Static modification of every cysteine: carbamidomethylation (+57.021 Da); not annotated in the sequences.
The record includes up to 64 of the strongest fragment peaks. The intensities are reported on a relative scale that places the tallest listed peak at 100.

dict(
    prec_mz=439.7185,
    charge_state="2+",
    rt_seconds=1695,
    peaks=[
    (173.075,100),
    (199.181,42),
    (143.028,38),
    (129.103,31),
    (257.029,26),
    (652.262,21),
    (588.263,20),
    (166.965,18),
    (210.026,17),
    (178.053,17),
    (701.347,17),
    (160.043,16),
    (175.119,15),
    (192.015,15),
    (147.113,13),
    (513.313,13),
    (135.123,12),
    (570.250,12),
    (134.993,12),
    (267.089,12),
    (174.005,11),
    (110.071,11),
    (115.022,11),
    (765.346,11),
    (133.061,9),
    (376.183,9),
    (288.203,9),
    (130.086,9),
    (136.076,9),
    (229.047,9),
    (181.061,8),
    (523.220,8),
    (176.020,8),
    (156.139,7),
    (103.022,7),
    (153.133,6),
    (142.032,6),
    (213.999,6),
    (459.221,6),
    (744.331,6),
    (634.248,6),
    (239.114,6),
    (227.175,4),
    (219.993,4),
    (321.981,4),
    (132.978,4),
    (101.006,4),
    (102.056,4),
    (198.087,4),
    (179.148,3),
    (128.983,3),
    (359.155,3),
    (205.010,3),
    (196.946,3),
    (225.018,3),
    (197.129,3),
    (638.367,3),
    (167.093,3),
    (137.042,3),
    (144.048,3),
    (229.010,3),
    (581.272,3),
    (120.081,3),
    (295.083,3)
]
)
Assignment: LLEM(+15.99)NDK
Chance of being right: 99%
Alternatives: nothing close
Mods: oxidation on M4; Precursor mass error: +1.1 ppm; Bonds covered: 5 of 6; Precursor neutral mass: 877.422 Da; Order taken from the database: N5-D6
What each peak is: 199.181: a2; 129.103: y1-H2O; 652.262: y5; 588.263: y5-CH4SO; 701.347: y6-CH4SO; 147.113: y1; 765.346: y6; 376.183: y3; 130.086: y1-NH3; 523.220: y4; 459.221: y4-CH4SO; 634.248: y5-H2O; 227.175: b2; 102.056: E immonium; 359.155: y3-NH3

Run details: Derived from Mus musculus. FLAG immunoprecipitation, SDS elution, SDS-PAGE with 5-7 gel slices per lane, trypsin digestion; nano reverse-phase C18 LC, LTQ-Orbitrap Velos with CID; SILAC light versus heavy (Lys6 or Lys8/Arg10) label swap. Conditions of this sample: material: embryonic stem cells; silac mix: Tet1 FLAG IP (light) vs empty vector IP (heavy). Protease for the digest: trypsin. The spectra come from LTQ Orbitrap Velos, and fragmentation was by HCD.